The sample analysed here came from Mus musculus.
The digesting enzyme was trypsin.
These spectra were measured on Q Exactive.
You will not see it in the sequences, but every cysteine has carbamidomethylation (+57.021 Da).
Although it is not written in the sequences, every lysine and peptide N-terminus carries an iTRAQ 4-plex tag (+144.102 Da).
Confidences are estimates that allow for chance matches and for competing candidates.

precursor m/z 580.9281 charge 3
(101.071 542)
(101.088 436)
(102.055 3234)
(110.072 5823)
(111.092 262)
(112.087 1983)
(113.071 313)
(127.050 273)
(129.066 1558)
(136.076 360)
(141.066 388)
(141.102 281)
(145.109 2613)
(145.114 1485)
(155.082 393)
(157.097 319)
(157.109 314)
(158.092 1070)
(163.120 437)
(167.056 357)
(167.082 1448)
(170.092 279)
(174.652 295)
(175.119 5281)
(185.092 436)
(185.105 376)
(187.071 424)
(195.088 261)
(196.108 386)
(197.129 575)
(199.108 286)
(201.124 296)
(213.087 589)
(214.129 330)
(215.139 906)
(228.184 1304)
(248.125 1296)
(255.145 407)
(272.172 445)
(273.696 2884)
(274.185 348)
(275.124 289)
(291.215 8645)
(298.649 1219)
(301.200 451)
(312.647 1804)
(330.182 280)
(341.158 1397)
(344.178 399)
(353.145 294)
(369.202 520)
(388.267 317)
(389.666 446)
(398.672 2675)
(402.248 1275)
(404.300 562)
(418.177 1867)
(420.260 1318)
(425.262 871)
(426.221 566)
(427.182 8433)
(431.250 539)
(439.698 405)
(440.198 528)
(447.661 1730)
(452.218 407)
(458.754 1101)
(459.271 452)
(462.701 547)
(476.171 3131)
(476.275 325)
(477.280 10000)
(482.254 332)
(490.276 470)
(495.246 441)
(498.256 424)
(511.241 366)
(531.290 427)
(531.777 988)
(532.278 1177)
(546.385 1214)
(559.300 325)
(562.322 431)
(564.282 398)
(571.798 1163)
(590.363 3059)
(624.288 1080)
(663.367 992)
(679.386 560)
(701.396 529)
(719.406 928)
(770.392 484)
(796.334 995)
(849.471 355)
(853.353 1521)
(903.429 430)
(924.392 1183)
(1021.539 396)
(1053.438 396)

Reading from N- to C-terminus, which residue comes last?
Lysine, symbol K.

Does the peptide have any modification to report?
Yes, record phosphorylation on S4.

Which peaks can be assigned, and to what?
477.28 y3; 291.22 y1; 427.18 b8-98^2; 110.07 imm. H; 102.06 imm. E; 476.17 b8^2; 590.36 y4; 398.67 b7-98^2; 145.11 whole tag; 312.65 b5-98^2; 447.66 b7^2; 129.07 internal-GA; 853.35 b8-98; 341.16 b6-98^2; 420.26 y2; 248.13 b4-98^2; 402.25 y2-18; 924.39 b9-98; 624.29 b5-98; 796.33 b7-98; 719.41 y5; 426.22 b3; 462.70 b9-98^2; 101.07 internal-GA-28; 701.40 y5-18; 369.20 b2; 459.27 y3-18; 495.25 b4-98; 187.07 internal-EG; 1053.44 b10-98; 185.11 b2^2; 274.19 y1-17; 195.09 internal-HG

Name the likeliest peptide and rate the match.
SHGS(+79.97)EGDGAEIGEK - near certain, 99%